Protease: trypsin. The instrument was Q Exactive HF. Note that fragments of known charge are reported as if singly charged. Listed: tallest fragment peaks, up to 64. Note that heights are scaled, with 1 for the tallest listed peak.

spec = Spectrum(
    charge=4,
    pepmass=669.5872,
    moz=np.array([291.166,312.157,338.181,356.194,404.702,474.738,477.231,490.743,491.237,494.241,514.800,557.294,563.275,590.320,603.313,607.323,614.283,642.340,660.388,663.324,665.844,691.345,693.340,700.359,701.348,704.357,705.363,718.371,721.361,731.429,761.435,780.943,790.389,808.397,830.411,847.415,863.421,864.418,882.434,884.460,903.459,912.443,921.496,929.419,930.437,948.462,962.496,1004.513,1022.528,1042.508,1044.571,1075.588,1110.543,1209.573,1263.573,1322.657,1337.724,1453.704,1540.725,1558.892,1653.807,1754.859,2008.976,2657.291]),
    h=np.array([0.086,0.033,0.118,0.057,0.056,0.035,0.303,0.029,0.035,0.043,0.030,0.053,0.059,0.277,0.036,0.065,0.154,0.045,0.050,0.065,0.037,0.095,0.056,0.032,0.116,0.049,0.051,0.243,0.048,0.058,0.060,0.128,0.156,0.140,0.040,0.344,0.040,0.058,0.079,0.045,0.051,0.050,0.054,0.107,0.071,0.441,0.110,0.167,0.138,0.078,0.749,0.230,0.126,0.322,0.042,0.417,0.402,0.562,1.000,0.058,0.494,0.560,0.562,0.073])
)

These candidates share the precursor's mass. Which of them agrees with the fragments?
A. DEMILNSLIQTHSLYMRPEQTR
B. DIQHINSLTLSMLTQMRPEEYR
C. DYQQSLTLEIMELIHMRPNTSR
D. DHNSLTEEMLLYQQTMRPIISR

The answer is B.

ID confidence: 99%
Interpreted peaks:
338.18,y2
404.70,b7(2+)
490.74,y7(2+)
494.24,b4
603.31,b11-NH3(2+)
607.32,b5
721.36,b6
790.39,b7-H2O
808.40,b7
903.46,b8-H2O
921.50,b8
1004.51,b9-H2O
1022.53,b9
1209.57,y9
1322.66,y10
1453.70,y11
1540.73,y12
1653.81,y13
1754.86,y14